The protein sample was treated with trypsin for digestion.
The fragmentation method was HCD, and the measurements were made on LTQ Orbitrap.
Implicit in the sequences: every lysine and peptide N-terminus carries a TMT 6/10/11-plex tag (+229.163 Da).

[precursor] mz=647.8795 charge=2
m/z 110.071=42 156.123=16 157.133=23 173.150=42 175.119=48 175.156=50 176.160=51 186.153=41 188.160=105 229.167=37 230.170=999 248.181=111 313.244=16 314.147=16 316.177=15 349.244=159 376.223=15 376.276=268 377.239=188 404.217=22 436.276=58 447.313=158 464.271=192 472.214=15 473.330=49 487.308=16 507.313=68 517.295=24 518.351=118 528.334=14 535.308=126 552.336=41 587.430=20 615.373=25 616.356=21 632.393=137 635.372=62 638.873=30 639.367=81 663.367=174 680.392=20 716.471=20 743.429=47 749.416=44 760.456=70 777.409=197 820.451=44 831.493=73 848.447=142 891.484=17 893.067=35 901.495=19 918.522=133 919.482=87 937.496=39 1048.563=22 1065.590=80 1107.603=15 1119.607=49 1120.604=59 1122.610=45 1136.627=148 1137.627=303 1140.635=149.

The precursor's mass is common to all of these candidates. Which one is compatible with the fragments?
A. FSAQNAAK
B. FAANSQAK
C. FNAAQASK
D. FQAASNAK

Option A: FSAQNAAK. Matching the b and y ions to the spectrum gives 14 for A, 6 for B, 4 for C and 6 for D.

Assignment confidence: high
Identified fragments: y1 376.276, y2 447.313, y3 518.351, y4 632.393, y5 760.456, y6 831.493, y7 918.522, b1 377.239, b2 464.271, b3 535.308, b4 663.367, b5 777.409, b6 848.447, b7 919.482, y4-NH3 615.373, y5-NH3 743.429, y7-NH3 901.495, b3-H2O 517.295, a1 349.244, a2 436.276, a3 507.313, a4 635.372, a5 749.416, a6 820.451, a7 891.484, precursor-H2O^2+ 638.873, precursor-NH3^2+ 639.367, AQN internal 314.147, intact tag 230.170